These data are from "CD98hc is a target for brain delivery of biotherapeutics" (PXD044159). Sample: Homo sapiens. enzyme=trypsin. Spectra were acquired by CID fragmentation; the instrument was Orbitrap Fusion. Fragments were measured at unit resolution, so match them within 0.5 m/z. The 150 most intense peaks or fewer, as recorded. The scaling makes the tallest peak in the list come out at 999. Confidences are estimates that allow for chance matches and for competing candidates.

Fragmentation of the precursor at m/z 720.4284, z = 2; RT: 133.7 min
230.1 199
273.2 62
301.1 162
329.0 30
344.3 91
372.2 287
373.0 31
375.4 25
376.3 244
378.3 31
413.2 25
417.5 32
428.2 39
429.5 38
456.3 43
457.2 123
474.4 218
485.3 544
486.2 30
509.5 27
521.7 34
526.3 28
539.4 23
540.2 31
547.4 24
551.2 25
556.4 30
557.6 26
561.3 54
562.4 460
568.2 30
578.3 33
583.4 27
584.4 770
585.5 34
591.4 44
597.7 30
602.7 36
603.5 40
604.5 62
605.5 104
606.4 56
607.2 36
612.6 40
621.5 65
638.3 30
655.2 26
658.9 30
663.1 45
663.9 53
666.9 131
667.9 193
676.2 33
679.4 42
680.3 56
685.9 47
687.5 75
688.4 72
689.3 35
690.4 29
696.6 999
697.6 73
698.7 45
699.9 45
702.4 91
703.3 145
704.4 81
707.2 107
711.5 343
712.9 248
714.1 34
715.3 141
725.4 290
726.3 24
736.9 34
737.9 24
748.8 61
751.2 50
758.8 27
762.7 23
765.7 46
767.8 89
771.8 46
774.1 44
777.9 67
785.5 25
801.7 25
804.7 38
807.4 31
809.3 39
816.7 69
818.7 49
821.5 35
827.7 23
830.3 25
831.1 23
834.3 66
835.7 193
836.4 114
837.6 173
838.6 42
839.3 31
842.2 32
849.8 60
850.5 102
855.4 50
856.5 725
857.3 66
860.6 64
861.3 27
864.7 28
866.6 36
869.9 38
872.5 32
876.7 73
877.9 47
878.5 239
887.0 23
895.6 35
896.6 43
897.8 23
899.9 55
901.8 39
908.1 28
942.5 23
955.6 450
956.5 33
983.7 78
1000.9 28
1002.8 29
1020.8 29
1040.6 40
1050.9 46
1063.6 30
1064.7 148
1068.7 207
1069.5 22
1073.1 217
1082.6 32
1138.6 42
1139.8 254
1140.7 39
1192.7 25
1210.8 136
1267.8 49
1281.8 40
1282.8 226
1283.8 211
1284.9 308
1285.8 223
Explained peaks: 376.3 y1 | 562.4 y2 | 725.4 y3 | 856.5 y4 | 955.6 y5 | 1068.7 y6 | 1139.8 y7 | 301.1 b1 | 372.2 b2 | 485.3 b3 | 584.4 b4 | 878.5 b6 | 1064.7 b7 | 860.6 b6-H2O | 273.2 a1 | 344.3 a2 | 457.2 a3 | 850.5 a6 | 711.5 parent-H2O 2+ | 486.2 b3 isotope | 585.5 b4 isotope | 726.3 y3 isotope | 857.3 y4 isotope | 956.5 y5 isotope | 1140.7 y7 isotope
Candidate: (tmt)-AALVMYWK(tmt)
Match confidence: 99%
Modified residues: a TMT 6/10/11-plex tag on the N-terminus and a TMT 6/10/11-plex tag on K8
Chemical formula: C64[13C]8H112N12[15N]2O14S
Precursor error: +0.7 ppm
Explained intensity: 40%
Cleavages seen: 7 of 7
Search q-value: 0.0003
Taxon: Homo sapiens